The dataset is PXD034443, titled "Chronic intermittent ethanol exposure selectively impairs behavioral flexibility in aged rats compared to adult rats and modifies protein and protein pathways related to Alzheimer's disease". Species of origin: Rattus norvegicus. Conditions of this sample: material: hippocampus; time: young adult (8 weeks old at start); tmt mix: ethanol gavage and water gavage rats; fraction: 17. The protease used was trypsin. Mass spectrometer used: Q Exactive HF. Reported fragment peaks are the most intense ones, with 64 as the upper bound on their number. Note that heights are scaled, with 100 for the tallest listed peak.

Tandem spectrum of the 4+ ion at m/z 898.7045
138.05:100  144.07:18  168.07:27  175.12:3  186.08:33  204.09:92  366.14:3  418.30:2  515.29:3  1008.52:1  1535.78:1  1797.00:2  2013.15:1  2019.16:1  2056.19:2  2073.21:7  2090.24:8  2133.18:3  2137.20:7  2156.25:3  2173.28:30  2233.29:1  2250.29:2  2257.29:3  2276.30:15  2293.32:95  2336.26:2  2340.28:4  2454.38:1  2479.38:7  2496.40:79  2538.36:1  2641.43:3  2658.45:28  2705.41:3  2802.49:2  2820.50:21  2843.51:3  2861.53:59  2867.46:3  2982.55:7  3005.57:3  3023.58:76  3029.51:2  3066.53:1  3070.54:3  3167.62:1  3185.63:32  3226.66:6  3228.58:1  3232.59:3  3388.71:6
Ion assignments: no assignments
Interpretation: unassigned